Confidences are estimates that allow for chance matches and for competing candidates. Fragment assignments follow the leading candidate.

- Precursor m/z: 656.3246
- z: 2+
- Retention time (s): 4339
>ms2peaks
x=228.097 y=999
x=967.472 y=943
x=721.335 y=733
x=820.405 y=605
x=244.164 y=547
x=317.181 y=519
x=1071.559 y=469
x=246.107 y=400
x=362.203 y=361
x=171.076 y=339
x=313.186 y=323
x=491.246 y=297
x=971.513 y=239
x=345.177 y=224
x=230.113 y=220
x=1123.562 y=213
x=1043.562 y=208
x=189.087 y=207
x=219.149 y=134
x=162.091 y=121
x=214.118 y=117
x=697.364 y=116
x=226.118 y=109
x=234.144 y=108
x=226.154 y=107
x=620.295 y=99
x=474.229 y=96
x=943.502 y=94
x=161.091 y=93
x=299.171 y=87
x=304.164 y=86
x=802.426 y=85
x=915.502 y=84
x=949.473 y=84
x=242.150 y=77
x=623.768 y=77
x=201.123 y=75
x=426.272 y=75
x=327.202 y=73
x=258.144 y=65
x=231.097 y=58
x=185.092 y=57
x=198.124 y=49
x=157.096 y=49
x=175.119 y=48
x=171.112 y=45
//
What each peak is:
y2 +SK: 234.144
y4 +GA: 362.203
y5 +E: 491.246
y7 +TE: 721.335
y8 +V: 820.405
y9 +F: 967.472
y11 +GV: 1123.562
b2 +ST: 189.087
b3 +G: 246.107
b4 +V: 345.177
b2-H2O: 171.076
b3-H2O: 228.097
b5-H2O: 474.229
a2: 161.091
a4: 317.181
int(GV): 157.096
int(VT): 201.123
int(TE): 231.097
int(TGV): 258.144
int(GVF): 304.164
Candidates:
1. STGVFVTEEGASK (0.99)
Mods: none
Share of listed intensity explained: 63%
Cleavages seen: 8 of 12
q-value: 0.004
Order taken from the database: S1-T2, T7-E8, G10-A11, S12-K13

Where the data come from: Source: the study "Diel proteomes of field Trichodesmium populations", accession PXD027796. Experimental condition: organism: Trichodesmium; material: colonies of mixed morphology; setting: open ocean surface, subtropical Atlantic; extract: SDS protein extract, tryptic digest. The digestion used trypsin. Source instrument: Q Exactive HF.